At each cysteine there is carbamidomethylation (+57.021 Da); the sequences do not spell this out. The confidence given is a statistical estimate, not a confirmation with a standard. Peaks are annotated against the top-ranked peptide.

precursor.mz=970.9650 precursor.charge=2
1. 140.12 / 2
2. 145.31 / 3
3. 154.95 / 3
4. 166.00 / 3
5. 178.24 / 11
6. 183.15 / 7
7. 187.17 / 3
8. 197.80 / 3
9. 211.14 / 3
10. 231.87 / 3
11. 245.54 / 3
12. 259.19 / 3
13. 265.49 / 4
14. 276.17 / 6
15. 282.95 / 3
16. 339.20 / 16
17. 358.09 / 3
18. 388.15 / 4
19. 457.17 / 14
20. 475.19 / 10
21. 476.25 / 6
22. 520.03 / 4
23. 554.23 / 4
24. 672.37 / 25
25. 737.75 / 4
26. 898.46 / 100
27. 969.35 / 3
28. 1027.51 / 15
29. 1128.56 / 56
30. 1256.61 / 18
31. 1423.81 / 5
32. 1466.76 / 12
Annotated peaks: y_2 = 276.17; y_4 = 476.25; y_6 = 672.37; y_8 = 898.46; y_9 = 1027.51; y_10 = 1128.56; y_11 = 1256.61; y_13 = 1466.76; b_3 = 388.15; b_4 = 475.19; b_4-18 = 457.17; b_5-18 = 554.23; internal PL-28 = 183.15; internal PL = 211.14; internal PLQ = 339.20
Likeliest peptide: [Gln->pyro-Glu]-QEFSPLQTEPEPVAETR, 0.99
Mods: cyclisation to pyroglutamate on the N-terminus
Share of listed intensity explained: 82%
Bonds covered: 9 of 16
Protein match: Splicing factor, arginine/serine-rich 15 isoform X1 (LOC113505932, A0A7E5WVQ1)
Protein's organism: Trichoplusia ni
Observed mass: 1939.915 Da
Order not shown by the fragments: Q1-F3, P5-L6, P10-E11, P12-V13, A14-E15, T16-R17

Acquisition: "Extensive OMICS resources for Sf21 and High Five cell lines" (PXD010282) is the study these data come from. The study covers Spodoptera frugiperda and Trichoplusia ni. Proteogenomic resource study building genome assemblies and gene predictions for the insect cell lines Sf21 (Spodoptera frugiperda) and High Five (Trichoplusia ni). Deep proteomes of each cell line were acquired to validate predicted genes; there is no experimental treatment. Sample details: strain: High Five; material: cells; extract: tryptic peptides, high pH reversed-phase prefractionated; method: MaxQuant Andromeda peak list, HCD FTMS. Enzymatic digestion was performed using trypsin. The software merged each recognised isotope cluster into one peak at charge 1.